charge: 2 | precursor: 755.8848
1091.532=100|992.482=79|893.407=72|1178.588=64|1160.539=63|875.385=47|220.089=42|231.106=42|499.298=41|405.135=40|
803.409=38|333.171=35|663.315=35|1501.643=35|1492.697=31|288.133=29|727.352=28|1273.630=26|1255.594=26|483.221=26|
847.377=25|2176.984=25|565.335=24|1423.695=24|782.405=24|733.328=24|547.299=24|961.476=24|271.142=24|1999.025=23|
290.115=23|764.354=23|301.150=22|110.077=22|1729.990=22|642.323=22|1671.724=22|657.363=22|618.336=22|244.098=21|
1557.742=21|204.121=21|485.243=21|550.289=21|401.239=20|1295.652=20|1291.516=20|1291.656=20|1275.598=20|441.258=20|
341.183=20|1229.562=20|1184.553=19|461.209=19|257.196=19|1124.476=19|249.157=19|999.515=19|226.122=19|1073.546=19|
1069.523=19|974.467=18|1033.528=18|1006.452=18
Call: KDQGSFTEVVSISN
ID confidence: 99%
Modified residues: none; Chemical formula: C64H103N17O25; Calculated mass: 1509.7311 Da; Mass error: +15.8 ppm; Intensity explained: 37%; From protein: Cation-independent mannose-6-phosphate receptor (IGF2R, P11717); Residues: 836-849; Protein's organism: Homo sapiens; Measured neutral mass: 1509.755 Da; Order not fixed by the main ion series: K1-F6, S13-N14
Identified fragments:
* 220.089 = y(2)
* 226.122 = b(2)-18
* 333.171 = y(3)
* 618.336 = y(6)
* 663.315 = b(6)
* 764.354 = b(7)
* 875.385 = b(8)-18
* 893.407 = b(8)
* 974.467 = b(9)-18
* 992.482 = b(9)
* 1073.546 = b(10)-18
* 1091.532 = b(10)
* 1160.539 = b(11)-18
* 1178.588 = b(11)
* 1273.630 = b(12)-18
* 1291.656 = b(12)

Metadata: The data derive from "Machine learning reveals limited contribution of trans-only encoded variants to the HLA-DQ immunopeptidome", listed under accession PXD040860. Sample species: Homo sapiens. Digestion enzyme: none used. The experiment used TripleTOF 5600 as its mass spectrometer.